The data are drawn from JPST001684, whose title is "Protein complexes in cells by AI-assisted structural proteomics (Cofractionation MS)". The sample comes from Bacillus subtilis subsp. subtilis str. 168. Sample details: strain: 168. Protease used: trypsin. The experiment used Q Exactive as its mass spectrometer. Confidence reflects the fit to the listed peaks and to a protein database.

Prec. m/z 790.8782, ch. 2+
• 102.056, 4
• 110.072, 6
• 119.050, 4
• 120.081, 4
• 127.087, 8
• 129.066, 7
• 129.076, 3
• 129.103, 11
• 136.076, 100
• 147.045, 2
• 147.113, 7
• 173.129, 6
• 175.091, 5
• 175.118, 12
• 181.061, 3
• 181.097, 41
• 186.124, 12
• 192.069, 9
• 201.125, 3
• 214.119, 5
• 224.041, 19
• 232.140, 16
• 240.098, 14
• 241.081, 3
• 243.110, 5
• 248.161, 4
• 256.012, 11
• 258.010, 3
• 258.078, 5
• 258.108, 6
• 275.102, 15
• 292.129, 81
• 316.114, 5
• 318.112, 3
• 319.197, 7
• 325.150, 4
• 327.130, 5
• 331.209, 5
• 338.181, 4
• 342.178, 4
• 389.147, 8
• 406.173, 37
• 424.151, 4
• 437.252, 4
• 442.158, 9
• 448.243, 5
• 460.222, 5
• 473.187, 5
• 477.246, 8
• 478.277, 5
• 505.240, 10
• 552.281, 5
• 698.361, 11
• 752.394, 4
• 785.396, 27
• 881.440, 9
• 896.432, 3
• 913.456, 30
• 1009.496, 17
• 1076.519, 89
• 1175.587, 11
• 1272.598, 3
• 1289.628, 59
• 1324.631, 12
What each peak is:
mz,ion
120.08,imm. F
136.08,imm. Y
175.12,y1
186.12,int(NV-28)
214.12,int(NV)
232.14,y2
243.11,int(QN)
275.10,b2-17
292.13,b2
331.21,y3
342.18,int(QNV)
389.15,b3-17
406.17,b3
477.25,a4
478.28,y4
505.24,b4
698.36,y6
785.40,y7
896.43,y8-17
913.46,y8
1076.52,y9
1175.59,y10
1272.60,y11-17
1289.63,y11
Potential peptides:
- YQNVYQSGYFVGR	very high
Mods: none; Calculated monoisotopic mass: 1579.7419 Da; Error: -0.1 ppm; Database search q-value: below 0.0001; Protein match: Sucrose-6-phosphate hydrolase (sacA, P07819); Residues: 247-259; Precursor neutral mass: 1579.742 Da; Residues the ladder does not order: Y1-Q2, G8-Y9